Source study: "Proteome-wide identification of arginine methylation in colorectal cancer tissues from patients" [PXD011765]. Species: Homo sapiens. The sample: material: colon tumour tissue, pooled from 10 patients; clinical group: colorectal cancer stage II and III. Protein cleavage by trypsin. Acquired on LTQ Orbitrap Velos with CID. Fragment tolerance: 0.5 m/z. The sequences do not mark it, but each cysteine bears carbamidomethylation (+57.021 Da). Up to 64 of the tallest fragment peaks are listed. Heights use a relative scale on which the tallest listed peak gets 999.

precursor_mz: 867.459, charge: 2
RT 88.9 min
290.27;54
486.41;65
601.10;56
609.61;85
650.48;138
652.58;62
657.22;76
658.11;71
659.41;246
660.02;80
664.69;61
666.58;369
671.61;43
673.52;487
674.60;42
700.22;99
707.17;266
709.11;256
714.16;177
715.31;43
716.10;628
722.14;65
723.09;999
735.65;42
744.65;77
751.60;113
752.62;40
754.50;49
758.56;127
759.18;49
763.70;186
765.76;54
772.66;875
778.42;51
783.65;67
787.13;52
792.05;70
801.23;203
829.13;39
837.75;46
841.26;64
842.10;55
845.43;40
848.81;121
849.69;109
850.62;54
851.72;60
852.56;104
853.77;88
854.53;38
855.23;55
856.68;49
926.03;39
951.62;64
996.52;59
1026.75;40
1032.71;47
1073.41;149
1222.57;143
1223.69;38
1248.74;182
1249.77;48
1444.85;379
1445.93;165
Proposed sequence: LITAIGDVVNHDPVVGD (near certain, 99%)
Modifications: none
Chemical formula: C76H124N20O26
Bond coverage: 10 of 16
From protein: Glycogen phosphorylase, muscle form (PYGM, P00489)
Residues: 623-639
Neutral mass: 1732.903 Da
Termini: one end was not made by the enzyme
Order not shown by the fragments: T3-I5, G6-V8, H11-D12
Peak annotations: 290.27 (y3); 486.41 (y5); 659.41 (y13-18^2); 666.58 (b7-18); 673.52 (b13^2); 723.09 (b14^2); 754.50 (y15^2); 772.66 (b15^2); 783.65 (b8); 801.23 (b16^2); 852.56 (y8); 951.62 (y9); 996.52 (b10); 1032.71 (y10-18); 1222.57 (y12); 1223.69 (y12 M+1); 1248.74 (b12); 1249.77 (b12 M+1); 1444.85 (b14); 1445.93 (b14 M+1)